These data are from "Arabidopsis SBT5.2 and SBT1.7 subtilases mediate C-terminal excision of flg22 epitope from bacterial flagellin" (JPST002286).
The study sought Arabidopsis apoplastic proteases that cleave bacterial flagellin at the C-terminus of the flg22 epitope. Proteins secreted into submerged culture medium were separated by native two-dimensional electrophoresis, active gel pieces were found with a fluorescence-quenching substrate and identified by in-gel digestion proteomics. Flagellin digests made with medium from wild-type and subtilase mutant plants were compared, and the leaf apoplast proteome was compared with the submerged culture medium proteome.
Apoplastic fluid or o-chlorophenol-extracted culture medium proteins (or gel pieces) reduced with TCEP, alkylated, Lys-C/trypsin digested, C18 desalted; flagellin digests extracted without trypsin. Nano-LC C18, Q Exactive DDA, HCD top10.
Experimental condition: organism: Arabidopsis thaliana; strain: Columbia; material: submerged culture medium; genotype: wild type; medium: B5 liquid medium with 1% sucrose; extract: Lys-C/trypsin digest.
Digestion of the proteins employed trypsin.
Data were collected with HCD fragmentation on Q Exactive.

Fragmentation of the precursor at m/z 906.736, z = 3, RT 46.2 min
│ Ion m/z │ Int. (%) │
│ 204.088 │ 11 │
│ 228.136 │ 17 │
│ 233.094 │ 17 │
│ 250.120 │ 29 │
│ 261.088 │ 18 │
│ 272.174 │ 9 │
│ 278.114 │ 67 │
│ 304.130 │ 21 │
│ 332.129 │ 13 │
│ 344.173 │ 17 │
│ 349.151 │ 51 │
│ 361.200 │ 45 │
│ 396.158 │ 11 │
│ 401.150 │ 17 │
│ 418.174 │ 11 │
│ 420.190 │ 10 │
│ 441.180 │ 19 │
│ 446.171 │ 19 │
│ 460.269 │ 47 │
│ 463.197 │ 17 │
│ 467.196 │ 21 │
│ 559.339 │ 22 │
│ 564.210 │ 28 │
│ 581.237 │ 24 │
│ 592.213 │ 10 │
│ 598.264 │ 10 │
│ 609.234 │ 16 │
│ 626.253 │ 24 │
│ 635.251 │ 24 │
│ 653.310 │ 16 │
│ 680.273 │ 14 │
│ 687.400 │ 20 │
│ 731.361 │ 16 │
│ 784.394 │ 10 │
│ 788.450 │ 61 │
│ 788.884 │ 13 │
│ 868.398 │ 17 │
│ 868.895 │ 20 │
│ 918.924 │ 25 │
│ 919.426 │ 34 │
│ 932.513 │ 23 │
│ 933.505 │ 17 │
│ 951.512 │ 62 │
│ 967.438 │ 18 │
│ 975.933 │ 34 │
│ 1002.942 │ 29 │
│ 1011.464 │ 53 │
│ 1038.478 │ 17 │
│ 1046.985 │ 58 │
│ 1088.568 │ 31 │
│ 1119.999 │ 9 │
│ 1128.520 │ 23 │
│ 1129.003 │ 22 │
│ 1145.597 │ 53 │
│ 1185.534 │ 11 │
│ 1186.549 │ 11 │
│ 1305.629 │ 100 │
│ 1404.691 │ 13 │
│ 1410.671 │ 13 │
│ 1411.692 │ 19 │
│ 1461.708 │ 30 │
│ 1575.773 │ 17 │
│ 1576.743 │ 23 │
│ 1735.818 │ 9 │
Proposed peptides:
1. ANYNYAANTC[Carbamidomethyl]NGVC[Carbamidomethyl]GHYTQVVWR	0.99
PTMs: carbamidomethylation on C10 and carbamidomethylation on C14
Matched intensity: 77%
Precursor neutral mass: 2717.186 Da
Annotation:
228.136  internal QV
250.120  internal NY-CO
278.114  internal NY
332.129  b3-NH3
344.173  y2-NH3
349.151  b3
361.200  y2
420.190  internal NYAA
441.180  internal YNY
446.171  b4-NH3
460.269  y3
463.197  b4
559.339  y4
598.264  a5
609.234  b5-NH3
626.253  b5
653.310  y10++
680.273  b6-NH3
687.400  y5
731.361  y12++
788.450  y6
868.398  y14++
868.895  y14++ isotope
918.924  y15++
919.426  y15++ isotope
933.505  y7-H2O
951.512  y7
967.438  y16-NH3++
975.933  y16++
1002.942  y17-NH3++
1011.464  y17++
1038.478  y18-NH3++
1046.985  y18++
1088.568  y8
1119.999  y19-NH3++
1128.520  y19++
1145.597  y9
1185.534  y20++
1305.629  y10
1404.691  y11
1461.708  y12
1575.773  y13